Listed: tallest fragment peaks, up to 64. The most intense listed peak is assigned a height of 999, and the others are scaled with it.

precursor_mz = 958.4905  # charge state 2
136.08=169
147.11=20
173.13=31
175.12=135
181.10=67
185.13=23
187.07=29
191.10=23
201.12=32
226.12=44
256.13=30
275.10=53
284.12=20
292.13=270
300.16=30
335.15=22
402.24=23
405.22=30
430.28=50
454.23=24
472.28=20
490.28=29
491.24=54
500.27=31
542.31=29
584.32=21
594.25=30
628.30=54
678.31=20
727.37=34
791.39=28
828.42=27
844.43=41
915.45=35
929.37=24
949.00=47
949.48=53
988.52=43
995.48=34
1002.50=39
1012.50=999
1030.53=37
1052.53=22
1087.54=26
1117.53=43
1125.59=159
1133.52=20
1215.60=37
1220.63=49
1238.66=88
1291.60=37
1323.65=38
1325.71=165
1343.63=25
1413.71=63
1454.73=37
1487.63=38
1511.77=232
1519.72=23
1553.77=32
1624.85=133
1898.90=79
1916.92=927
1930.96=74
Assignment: YQIGESLLPSTVHGVC[+57.0215]R
Confidence: very strong, 99%
Runners-up: none
Modifications: carbamidomethylation on C16
Formula: C83H134N24O26S
Calculated mass: 1914.9622 Da
Intensity explained: 57%
Cleavages seen: 14 of 16
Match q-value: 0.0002
Order taken from the database: Y1-Q2, G14-V15
Assignments: [(136.08, "immonium Y"), (173.13, "SL-CO internal"), (175.12, "y1"), (187.07, "GE internal"), (201.12, "SL internal"), (275.10, "b2-NH3"), (292.13, "b2"), (300.16, "IGE internal"), (335.15, "y2"), (405.22, "b3"), (491.24, "y4"), (628.30, "y5"), (678.31, "b6"), (727.37, "y6"), (791.39, "b7"), (828.42, "y7"), (915.45, "y8"), (949.48, "precursor-H2O++"), (995.48, "y9-NH3"), (1012.50, "y9"), (1125.59, "y10"), (1238.66, "y11"), (1325.71, "y12"), (1454.73, "y13"), (1511.77, "y14"), (1624.85, "y15")]

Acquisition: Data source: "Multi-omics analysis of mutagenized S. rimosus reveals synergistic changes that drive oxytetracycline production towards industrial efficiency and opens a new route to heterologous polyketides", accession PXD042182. The analysed material came from Streptomyces rimosus subsp. rimosus. Conditions of this sample: material: cells. Proteins were proteolysed with trypsin. The peptides were measured on Q Exactive HF. These are deconvoluted peaks, so an ion of higher charge, the precursor included, can appear at its 1+ m/z.